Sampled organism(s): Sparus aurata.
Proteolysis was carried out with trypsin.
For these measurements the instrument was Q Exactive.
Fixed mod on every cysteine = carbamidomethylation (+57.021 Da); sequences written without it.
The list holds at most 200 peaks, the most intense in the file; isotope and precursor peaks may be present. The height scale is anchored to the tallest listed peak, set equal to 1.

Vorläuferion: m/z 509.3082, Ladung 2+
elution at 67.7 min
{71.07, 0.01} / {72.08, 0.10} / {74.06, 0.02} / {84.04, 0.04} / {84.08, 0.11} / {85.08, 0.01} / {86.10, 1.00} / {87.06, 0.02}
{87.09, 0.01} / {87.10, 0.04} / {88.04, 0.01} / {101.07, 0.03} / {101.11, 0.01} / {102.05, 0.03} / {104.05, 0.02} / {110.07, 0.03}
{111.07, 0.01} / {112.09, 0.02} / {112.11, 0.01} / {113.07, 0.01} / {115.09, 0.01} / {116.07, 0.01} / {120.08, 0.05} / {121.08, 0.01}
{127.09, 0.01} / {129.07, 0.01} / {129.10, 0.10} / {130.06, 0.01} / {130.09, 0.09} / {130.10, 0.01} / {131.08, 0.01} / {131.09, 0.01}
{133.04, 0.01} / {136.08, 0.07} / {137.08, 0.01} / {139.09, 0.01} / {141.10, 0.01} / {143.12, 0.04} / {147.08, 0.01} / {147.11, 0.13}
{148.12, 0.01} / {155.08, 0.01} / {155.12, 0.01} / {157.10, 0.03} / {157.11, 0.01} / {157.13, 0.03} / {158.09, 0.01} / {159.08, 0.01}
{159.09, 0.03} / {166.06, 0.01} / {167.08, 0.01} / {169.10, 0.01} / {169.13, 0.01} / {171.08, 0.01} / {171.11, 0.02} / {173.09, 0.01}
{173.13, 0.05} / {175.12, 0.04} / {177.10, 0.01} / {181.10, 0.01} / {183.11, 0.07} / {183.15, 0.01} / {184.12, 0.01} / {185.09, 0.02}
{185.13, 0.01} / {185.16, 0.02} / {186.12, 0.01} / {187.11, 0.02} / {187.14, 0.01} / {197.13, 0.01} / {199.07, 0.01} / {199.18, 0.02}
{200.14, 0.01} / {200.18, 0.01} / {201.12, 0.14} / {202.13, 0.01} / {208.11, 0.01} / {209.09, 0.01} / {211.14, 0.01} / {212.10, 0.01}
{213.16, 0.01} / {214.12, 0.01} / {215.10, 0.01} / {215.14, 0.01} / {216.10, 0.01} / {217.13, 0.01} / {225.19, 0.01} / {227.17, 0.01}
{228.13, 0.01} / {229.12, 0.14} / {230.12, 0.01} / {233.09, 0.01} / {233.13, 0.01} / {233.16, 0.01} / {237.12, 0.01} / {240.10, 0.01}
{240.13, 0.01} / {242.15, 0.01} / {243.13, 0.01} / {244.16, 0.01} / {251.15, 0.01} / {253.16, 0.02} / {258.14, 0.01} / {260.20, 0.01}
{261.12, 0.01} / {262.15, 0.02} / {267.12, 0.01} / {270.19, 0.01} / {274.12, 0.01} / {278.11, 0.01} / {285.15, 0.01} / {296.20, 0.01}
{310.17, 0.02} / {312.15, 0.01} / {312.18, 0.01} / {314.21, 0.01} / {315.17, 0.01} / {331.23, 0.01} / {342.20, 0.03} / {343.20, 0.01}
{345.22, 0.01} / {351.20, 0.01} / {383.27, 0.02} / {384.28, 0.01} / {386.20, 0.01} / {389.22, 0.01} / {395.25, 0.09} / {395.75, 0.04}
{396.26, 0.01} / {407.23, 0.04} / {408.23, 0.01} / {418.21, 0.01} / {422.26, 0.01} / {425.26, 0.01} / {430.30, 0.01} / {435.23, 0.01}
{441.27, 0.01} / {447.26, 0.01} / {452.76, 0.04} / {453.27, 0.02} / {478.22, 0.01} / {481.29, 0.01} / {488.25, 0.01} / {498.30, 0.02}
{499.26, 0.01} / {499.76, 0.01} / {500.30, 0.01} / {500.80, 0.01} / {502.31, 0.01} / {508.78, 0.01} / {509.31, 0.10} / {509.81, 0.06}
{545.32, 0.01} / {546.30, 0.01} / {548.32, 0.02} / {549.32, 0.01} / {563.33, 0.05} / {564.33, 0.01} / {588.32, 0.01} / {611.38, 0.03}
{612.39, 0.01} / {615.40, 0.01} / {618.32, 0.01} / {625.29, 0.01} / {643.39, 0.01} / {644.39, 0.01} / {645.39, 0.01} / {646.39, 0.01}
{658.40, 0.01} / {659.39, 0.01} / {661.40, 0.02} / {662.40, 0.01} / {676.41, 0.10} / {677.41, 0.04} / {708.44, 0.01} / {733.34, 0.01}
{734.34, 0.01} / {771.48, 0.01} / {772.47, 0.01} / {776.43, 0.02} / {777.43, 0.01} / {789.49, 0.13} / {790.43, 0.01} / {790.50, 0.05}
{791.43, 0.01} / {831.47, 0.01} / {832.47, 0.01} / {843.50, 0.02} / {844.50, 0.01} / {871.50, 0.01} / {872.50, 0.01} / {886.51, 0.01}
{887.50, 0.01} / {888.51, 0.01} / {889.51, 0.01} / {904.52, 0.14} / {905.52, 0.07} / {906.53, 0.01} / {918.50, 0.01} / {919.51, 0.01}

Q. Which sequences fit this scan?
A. {"LDLLRPYK": 0.99}

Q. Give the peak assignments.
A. imm L/I = 86.10 | y7 = 904.52 | b2 = 229.12 | a2 = 201.12 | y6 = 789.49 | y1 = 147.11 | imm K-NH3 = 84.08 | y1-H2O = 129.10 | y5 = 676.41 | precursor^2+ = 509.31 | y6^2+ = 395.25 | y1-NH3 = 130.09 | imm Y = 136.08 | y7 13C = 905.52 | precursor^2+ 13C = 509.81 | y4 = 563.33 | y6 13C = 790.50 | y6^2+ 13C = 395.75 | imm L/I 13C = 87.10 | y3 = 407.23 | y7^2+ = 452.76 | y5 13C = 677.41 | b3 = 342.20 | b5 = 611.38 | int. LL-CO = 199.18 | int. LLR = 383.27 | y7^2+ 13C = 453.27 | imm R-NH3 = 112.09 | y2 = 310.17 | a7 = 843.50 | int. DLLR = 498.30 | b7 = 871.50 | int. PY-CO = 233.13 | imm D = 88.04 | y4 13C = 564.33 | y7-NH3 = 887.50 | a2 13C = 202.13 | int. LL = 227.17 | int. PY = 261.12 | y3 13C = 408.23 | b2 13C = 230.12 | a7 13C = 844.50 | y4-NH3 = 546.30 | b5 13C = 612.39 | precursor-H2O^2+ = 500.30 | y4-H2O = 545.32 | imm Y 13C = 137.08 | y6-NH3 = 772.47 | int. LR = 270.19 | y7-H2O = 886.51 | y1-H2O 13C = 130.10 | y1 13C = 148.12 | b7 13C = 872.50 | imm K-NH3 13C = 85.08 | imm K = 101.11 | y7 13C2 = 906.53 | a3 = 314.21 | y6^2+ 13C2 = 396.26 | int. LLR 13C = 384.28 | y7-NH3 13C2 = 889.51 | int. LL-CO 13C = 200.18 | y1-NH3 13C = 131.09 | y7-NH3 13C = 888.51 | b3 13C = 343.20 | y3-H2O = 389.22 | precursor-H2O^2+ 13C = 500.80 | b6 = 708.44

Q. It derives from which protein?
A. F5/8 type C domain-containing protein (A0A671TNG7), residues 221 to 228; number of other genes with the same peptide: 8.